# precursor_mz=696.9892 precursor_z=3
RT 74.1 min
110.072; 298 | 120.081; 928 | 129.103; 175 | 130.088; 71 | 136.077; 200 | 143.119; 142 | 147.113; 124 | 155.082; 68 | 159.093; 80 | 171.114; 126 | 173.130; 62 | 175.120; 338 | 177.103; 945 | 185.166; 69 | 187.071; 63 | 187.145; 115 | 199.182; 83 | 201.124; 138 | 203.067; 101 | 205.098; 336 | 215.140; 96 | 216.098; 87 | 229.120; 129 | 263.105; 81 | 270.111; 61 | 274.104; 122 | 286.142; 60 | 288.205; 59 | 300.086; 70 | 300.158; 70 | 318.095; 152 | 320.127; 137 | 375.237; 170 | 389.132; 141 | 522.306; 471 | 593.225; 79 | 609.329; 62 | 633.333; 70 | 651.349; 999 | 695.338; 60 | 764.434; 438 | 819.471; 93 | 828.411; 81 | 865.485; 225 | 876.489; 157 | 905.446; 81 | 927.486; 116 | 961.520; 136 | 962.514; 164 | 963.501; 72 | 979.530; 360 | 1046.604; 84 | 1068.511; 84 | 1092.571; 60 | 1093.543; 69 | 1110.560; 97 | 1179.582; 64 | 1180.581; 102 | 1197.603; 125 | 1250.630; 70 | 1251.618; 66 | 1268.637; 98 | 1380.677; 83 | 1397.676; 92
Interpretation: GFDSDAVEASMNTIEFSLR - very high
Modified residues: none
Explained intensity: 78%
Cleavages seen: 15 of 18
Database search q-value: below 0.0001
Observed mass: 2087.946 Da
Stretches of unproven order: G1-F2, S4-A6
Identified fragments: 175.120: y1, 288.205: y2, 375.237: y3, 522.306: y4, 651.349: y5, 764.434: y6, 865.485: y7, 979.530: y8, 1110.560: y9, 1197.603: y10, 1268.637: y11, 1397.676: y12, 205.098: b2, 320.127: b3, 593.225: b6, 633.333: y5-H2O, 961.520: y8-H2O, 1092.571: y9-H2O, 1093.543: y9-NH3, 1179.582: y10-H2O, 1180.581: y10-NH3, 1250.630: y11-H2O, 1251.618: y11-NH3, 177.103: a2, 143.119: int. AV-CO, 171.114: int. AV, 173.130: int. SL-CO, 187.071: int. DA, 187.145: int. TI-CO, 201.124: int. SL, 203.067: int. DS, 215.140: int. TI, 216.098: int. NT, 229.120: int. VE, 263.105: int. FD, 274.104: int. SDA, 286.142: int. DAV, 300.086: int. DSD-H2O, 300.158: int. AVE, 318.095: int. DSD, 389.132: int. DSDA, 120.081: imm(F)

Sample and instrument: Peptides were generated by digestion with trypsin. Fragmentation: HCD.